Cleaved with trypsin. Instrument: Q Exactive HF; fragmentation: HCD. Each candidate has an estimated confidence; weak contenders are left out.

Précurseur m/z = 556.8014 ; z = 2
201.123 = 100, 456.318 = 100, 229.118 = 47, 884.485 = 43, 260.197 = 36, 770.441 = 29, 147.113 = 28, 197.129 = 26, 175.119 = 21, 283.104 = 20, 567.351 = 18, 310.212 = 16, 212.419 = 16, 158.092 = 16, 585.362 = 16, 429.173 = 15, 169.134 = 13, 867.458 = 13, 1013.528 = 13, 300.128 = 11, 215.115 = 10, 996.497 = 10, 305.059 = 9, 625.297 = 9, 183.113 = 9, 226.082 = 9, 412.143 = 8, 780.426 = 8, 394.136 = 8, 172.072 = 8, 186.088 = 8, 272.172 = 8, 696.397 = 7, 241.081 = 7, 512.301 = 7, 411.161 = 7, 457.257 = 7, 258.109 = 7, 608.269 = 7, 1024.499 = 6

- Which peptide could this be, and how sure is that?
  VENGQEPVIK (prob. 0.99)

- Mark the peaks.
  147.113 -> y(1) | 158.092 -> int. GQ-CO | 169.134 -> int. PV-CO | 172.072 -> int. NG | 186.088 -> int. GQ | 197.129 -> int. PV | 201.123 -> a(2) | 229.118 -> b(2) | 258.109 -> int. QE | 260.197 -> y(2) | 300.128 -> int. NGQ | 310.212 -> int. PVI | 429.173 -> int. ENGQ | 456.318 -> y(4) | 567.351 -> y(5)-H2O | 585.362 -> y(5) | 696.397 -> y(6)-NH3 | 770.441 -> y(7) | 867.458 -> y(8)-NH3 | 884.485 -> y(8) | 996.497 -> y(9)-NH3 | 1013.528 -> y(9)

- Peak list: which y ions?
  y1, y2, y4, y5, y7, y8 and y9.

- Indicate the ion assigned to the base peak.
  The ion observed at m/z 201.123 is a(2). It represents the first 2 residues (VE), charge 1+, minus CO.

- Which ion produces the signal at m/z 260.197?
  The ion y(2) accounts for m/z 260.197: the last 2 residues (IK), charge 1+.